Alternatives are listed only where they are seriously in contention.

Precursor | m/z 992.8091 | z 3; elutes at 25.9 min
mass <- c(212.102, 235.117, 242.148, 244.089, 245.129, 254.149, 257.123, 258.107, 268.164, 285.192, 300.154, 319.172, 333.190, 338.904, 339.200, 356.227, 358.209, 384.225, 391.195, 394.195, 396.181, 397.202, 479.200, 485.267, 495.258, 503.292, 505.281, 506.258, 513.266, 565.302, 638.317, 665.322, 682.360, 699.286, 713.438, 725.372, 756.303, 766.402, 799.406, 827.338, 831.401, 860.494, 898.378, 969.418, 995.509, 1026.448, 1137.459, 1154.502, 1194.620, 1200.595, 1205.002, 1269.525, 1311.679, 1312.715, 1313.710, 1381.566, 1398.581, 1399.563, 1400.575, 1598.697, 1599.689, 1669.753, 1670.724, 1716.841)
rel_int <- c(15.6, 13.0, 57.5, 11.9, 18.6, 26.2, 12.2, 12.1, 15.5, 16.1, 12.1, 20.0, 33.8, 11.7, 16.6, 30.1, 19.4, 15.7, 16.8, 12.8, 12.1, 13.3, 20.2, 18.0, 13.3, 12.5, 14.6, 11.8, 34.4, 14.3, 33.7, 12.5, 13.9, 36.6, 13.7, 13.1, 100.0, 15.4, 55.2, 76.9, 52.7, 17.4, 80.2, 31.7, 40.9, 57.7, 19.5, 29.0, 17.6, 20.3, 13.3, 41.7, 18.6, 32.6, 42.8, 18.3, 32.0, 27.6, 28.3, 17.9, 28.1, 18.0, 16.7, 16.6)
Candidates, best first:
1. GLAAAEPTANGGLALASIEDQGAAAGGYC[Carbamidomethyl]GSR [almost certain]
Chemical formula: C123H198N38O46S
Precursor mass error: +0.4 ppm
Backbone bonds with an ion: 17 of 31
From protein: Neutral amino acid transporter B(0) (SLC1A5, Q15758)
Position in protein: 11-42
Taxon: Homo sapiens
Residues the ladder does not order: G1-A3, P7-A14, S17-I18, G27-Y28, G30-R32
Peak assignments: y3 +GSR (319.172); y4 +C[Carbamidomethyl] (479.200); y6 +GY (699.286); y7 +G (756.303); y8 +A (827.338); y9 +A (898.378); y10 +A (969.418); y11 +G (1026.448); y12 +Q (1154.502); y13 +D (1269.525); y14 +E (1398.581); y16 +SI (1598.697); y17 +A (1669.753); b3 +GLA (242.148); b5 +AA (384.225); b6 +E (513.266); b14 (1194.620); y2-NH3 (245.129); y12-NH3 (1137.459); y14-NH3 (1381.566); b6-H2O (495.258); a5 (356.227); int QGA (257.123); y16 M+1 (1599.689)

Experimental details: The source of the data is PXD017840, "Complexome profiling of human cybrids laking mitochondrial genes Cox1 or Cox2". The sample derives from Homo sapiens. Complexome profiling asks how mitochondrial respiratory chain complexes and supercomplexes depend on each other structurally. Sample details: run type: fraction series; strain: 143B osteosarcoma-derived cybrid; genotype: lacking mitochondrial MT-CO1 (Cox1); extract: blue-native gel slice, in-gel tryptic digest; fraction: 30. The proteins underwent trypsin digestion. Instrument: Q Exactive; fragmentation: HCD.